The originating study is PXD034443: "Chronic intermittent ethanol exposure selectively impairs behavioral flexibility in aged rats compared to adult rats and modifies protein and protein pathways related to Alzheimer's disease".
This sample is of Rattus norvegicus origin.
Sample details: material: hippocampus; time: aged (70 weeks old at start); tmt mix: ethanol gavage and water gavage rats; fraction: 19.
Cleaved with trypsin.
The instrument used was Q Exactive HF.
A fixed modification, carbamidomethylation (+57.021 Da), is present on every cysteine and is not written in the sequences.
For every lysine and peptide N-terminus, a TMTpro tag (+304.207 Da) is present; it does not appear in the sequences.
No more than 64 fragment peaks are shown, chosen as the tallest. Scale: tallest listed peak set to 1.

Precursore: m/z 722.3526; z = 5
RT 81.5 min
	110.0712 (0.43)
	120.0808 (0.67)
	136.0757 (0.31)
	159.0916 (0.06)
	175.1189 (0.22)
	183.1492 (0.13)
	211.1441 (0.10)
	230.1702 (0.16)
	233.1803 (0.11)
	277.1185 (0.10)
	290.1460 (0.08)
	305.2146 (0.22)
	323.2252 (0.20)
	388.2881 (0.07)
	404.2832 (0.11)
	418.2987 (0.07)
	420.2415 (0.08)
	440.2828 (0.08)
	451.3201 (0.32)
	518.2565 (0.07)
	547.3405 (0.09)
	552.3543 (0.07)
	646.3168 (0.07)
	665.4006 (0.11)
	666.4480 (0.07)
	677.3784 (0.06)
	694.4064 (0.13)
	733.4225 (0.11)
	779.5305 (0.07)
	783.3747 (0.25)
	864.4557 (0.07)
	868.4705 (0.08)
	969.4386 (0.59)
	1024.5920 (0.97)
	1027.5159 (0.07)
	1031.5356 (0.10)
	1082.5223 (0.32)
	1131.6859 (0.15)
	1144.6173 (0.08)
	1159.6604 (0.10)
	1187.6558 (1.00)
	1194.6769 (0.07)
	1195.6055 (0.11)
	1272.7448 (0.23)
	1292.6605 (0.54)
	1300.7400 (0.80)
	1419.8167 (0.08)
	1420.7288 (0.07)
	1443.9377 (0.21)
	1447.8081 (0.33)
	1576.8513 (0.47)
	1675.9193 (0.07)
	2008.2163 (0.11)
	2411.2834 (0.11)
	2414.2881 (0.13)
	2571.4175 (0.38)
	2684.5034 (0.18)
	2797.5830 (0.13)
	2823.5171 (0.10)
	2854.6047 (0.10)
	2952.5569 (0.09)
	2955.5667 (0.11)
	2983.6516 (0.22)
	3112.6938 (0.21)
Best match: DGKDYIFEVM(ox)DCSMPLIGEHQVEDR
Match confidence: low, 55%
Other possibilities: DGKDYIFEVMDCSM(ox)PLIGEHQVEDR (low, 40%)
The site of the modification is ambiguous.
Taxon: Rattus norvegicus; Measured neutral mass: 3606.727 Da
Ion assignments under the best match:
- b5, 1187.6558
- b4, 1024.5920
- b6, 1300.7400
- imm F, 120.0808
- y8, 969.4386
- y11, 1292.6605
- b8, 1576.8513
- imm H, 110.0712
- b7, 1447.8081
- y9, 1082.5223
- imm Y, 136.0757
- y6, 783.3747
- a6, 1272.7448
- y1, 175.1189
- cleaved tag, 305.2146
- internal PL-CO, 183.1492
- y10, 1195.6055
- internal FE, 277.1185
- internal PL, 211.1441
- a5, 1159.6604
- y2, 290.1460
- a7, 1419.8167
- b1, 420.2415
- y5, 646.3168
- b9, 1675.9193
- y4, 518.2565